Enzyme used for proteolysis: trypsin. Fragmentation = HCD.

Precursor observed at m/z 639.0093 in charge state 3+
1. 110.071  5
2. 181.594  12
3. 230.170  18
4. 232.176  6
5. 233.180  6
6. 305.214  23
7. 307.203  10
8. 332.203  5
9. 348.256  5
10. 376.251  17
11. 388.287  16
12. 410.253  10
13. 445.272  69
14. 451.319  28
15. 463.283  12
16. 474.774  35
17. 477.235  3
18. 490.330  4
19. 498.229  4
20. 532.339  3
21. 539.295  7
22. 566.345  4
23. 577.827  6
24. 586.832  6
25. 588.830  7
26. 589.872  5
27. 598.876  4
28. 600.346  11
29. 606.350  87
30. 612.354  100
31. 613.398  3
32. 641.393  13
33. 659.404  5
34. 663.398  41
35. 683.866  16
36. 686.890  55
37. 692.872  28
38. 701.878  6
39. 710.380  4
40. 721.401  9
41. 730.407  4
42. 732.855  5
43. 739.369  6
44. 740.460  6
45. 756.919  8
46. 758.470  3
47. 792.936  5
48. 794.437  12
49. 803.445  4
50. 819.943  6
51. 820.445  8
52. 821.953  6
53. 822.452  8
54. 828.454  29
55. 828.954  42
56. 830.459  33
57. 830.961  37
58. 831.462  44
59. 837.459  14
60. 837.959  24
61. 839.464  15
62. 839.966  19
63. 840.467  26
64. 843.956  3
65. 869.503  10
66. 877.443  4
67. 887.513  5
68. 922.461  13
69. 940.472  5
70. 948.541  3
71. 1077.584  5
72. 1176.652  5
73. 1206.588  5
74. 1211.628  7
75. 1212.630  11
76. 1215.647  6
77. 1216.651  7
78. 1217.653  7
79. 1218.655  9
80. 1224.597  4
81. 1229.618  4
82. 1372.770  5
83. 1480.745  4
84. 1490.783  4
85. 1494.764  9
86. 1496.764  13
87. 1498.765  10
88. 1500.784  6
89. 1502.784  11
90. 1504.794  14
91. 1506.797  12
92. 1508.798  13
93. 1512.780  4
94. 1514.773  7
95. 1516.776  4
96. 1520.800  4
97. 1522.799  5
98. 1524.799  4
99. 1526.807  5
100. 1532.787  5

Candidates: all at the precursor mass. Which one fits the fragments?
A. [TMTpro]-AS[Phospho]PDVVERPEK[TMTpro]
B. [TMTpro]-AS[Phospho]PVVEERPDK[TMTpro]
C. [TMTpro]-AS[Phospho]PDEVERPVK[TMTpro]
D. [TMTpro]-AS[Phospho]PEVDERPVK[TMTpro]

B. A count of matched b and y ions gives 5 for A, 16 for B, 5 for C and 5 for D.

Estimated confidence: near certain, 99%
Fragment annotation: 451.319 y1 | 566.345 y2 | 663.398 y3 | 332.203 y3++ | 410.253 y4++ | 948.541 y5 | 474.774 y5++ | 1077.584 y6 | 539.295 y6++ | 1176.652 y7 | 588.830 y7++ | 1372.770 y9 | 686.890 y9++ | 376.251 b1 | 739.369 b4 | 732.855 b10++ | 721.401 y10-H3PO4++ | 445.272 b2-H3PO4 | 641.393 b4-H3PO4 | 740.460 b5-H3PO4 | 869.503 b6-H3PO4 | 577.827 b8-H3PO4++ | 683.866 b10-H3PO4++ | 348.256 a1 | 606.350 parent-H3PO4+++ | 498.229 int(ERPD) | 710.380 int(PVVEER) | 305.214 intact tag